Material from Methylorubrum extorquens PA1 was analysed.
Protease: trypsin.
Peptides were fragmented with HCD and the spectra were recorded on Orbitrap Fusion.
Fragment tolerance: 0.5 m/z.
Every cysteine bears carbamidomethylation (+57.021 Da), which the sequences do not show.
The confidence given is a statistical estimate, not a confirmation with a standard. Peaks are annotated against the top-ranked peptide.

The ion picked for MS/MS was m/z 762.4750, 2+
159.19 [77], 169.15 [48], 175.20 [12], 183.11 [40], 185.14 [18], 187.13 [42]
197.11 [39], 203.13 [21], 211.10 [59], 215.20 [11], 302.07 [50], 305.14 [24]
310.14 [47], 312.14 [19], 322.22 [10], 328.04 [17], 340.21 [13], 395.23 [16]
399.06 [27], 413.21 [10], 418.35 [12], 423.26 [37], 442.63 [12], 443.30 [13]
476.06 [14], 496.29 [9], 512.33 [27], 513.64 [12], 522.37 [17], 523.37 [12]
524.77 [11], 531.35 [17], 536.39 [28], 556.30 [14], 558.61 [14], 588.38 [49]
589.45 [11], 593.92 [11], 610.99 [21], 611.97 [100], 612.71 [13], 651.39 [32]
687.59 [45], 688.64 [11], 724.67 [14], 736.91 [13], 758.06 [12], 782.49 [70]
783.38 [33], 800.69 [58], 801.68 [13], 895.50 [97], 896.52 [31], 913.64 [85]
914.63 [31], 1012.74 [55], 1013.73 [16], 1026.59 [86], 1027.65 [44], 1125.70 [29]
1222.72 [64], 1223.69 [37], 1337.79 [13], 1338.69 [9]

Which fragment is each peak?
305.14: y3; 418.35: y4; 531.35: y5; 588.38: y6; 687.59: y7; 800.69: y8; 913.64: y9; 1012.74: y10; 1125.70: y11; 1222.72: y12; 611.97: y12²⁺; 203.13: b2; 302.07: b3; 399.06: b4; 512.33: b5; 724.67: b7; 185.14: b2-H2O; 175.20: a2; 589.45: y6 iso1; 688.64: y7 iso1; 801.68: y8 iso1; 914.63: y9 iso1; 1013.73: y10 iso1; 1223.69: y12 iso1

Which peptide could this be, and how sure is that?
SDVPLVLIVGLLGTK
Certainty: confident
Other possibilities: none